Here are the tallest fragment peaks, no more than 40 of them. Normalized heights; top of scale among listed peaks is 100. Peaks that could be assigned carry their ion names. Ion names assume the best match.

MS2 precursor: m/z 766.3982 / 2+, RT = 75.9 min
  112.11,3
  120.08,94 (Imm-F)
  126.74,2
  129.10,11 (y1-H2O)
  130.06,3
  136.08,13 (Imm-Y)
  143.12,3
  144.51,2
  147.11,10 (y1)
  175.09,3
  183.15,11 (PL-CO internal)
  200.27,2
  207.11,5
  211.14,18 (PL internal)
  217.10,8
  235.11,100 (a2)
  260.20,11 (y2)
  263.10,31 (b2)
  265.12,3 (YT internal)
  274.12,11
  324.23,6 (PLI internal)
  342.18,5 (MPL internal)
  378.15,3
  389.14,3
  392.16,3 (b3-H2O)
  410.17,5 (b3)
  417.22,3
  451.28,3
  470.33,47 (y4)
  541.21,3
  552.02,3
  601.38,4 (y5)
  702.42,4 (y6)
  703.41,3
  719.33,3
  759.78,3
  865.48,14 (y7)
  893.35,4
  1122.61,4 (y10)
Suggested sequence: DFFSGIYTMPLIK (confident)
Modified residues: none; Formula: C74H110N14O19S; Mass error: +1.7 ppm; Bonds covered: 8 of 12; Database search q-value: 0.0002; Source protein: Heptaprenyl diphosphate synthase component II (TPE_1244, S6A8F5)

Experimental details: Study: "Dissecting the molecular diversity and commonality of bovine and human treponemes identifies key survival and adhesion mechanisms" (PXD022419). The sample: organism: Treponema pedis; material: cell pellet. Digestion of the proteins employed trypsin. The instrument used was Q Exactive.